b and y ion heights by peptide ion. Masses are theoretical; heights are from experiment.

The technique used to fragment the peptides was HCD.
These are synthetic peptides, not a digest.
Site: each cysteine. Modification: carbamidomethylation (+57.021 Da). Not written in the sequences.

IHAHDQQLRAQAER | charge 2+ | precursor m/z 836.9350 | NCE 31
574.2732/100% (b5)
550.3020/90% (y9++)
175.1190/85% (y1)
1099.5756/58% (b9)
251.1503/49% (b2)
322.1874/37% (b3)
1498.7510/37% (b13)
711.8635/24% (y12++)
780.3929/20% (y13++)
459.2463/14% (b4)
676.3449/14% (y11++)
607.8154/12% (y10++)
702.3318/12% (b6)
830.3904/11% (b7)
304.1616/9% (y2)

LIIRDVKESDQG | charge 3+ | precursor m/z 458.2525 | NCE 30
585.3299/100% (b10++)
573.7911/63% (y10++)
227.1754/51% (b2)
630.3331/45% (y11++)
484.3004/35% (b8++)
527.8164/29% (b9++)
611.3875/29% (b5)
710.4559/29% (b6)
838.5509/14% (b7)
204.0979/12% (y2)

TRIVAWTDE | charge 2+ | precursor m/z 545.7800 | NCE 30
263.0874/100% (y2)
727.4250/96% (b6)
541.3456/76% (b5)
943.4996/75% (b8)
828.4727/61% (b7)
148.0604/59% (y1)
470.3085/44% (b4)
364.1351/36% (y3)
258.1561/9% (b2)
364.2161/7% (b6++)
371.2401/6% (b3)
550.2144/6% (y4)
472.2534/5% (b8++)
414.7400/2% (b7++)

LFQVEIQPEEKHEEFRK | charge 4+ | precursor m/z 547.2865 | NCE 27
664.8333/100% (y10++)
617.3293/15% (b5)
443.5580/12% (y10+++)
261.1598/11% (b2)
599.9758/11% (y14+++)
642.6620/9% (y15+++)
849.9259/9% (y13++)
389.2183/8% (b3)
691.6848/7% (y16+++)
785.4046/6% (y12++)
899.4601/6% (y14++)
728.8626/5% (y11++)
730.4134/5% (b6)
488.2867/4% (b4)
551.7856/4% (y8++)
566.9531/4% (y13+++)
616.3069/3% (y9++)
845.4265/3% (y6)
423.2169/2% (y6++)
450.2823/2% (y3)
487.2643/2% (y7++)
523.9388/2% (y12+++)
680.6777/2% (b16+++)
708.3675/2% (y5)
579.3250/1% (y4)

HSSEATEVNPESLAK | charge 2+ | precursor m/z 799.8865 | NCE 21
1374.6747/100% (y13)
225.0982/80% (b2)
1461.7068/40% (y14)
758.4043/38% (y7)
955.4116/38% (b9)
841.3687/37% (b8)
644.3614/36% (y6)
1158.6001/34% (y11)
1087.5630/33% (y10)
857.4727/30% (y8)
441.1729/24% (b4)
512.2100/23% (b5)
1452.6602/22% (b14)
986.5153/21% (y9)
742.3002/19% (b7)
147.1128/17% (y1)
418.2660/14% (y4)
1381.6230/12% (b13)
218.1499/11% (y2)
613.2576/11% (b6)
1287.6427/11% (y12)
312.1302/10% (b3)
726.8337/10% (b14++)
634.7731/7% (b12++)
1181.5070/7% (b11)
1268.5389/7% (b12)

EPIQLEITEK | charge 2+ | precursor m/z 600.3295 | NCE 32
732.4138/100% (y6)
619.3297/71% (y5)
860.4724/60% (y7)
377.2031/58% (y3)
490.2871/35% (y4)
973.5565/25% (y8)
147.1128/21% (y1)
276.1554/15% (y2)
535.8082/15% (y9++)
487.2819/6% (y8++)
227.1026/5% (b2)
430.7398/4% (y7++)
468.2453/2% (b4)
581.3293/2% (b5)
710.3719/2% (b6)
823.4560/1% (b7)

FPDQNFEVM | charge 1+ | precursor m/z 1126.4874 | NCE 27
878.3679/100% (b7)
977.4363/99% (b8)
602.2569/63% (b5)
749.3253/53% (b6)
488.2140/20% (b4)
360.1554/11% (b3)

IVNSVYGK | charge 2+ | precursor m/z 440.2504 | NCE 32
667.3409/100% (y6)
367.1976/90% (y3)
766.4094/45% (y7)
204.1343/29% (y2)
213.1598/26% (b2)
553.2980/23% (y5)
466.2660/15% (y4)
147.1128/10% (y1)
327.2027/3% (b3)

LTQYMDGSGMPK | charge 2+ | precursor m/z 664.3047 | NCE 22
985.4117/100% (y9)
519.2595/88% (y5)
557.2388/88% (y10++)
244.1656/75% (y2)
822.3484/62% (y8)
1113.4703/50% (y10)
215.1390/38% (b2)
607.7626/38% (y11++)
691.3079/38% (y7)
343.1976/25% (b3)
576.2810/25% (y6)
1084.4438/25% (b10)

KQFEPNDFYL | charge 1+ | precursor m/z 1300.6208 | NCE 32
768.3563/100% (y6)
533.2719/50% (b4)
859.3945/47% (b7)
1169.5262/29% (b9)
1006.4629/28% (b8)
744.3675/15% (b6)
404.2292/12% (b3)
257.1608/7% (b2)
295.1652/4% (y2)

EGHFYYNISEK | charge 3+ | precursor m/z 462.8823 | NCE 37
363.1874/100% (y3)
147.1128/64% (y1)
324.1302/52% (b3)
471.1987/27% (b4)
476.2715/27% (y4)
276.1554/24% (y2)
634.2620/24% (b5)
590.3144/18% (y5)
797.3253/6% (b6)
911.3682/3% (b7)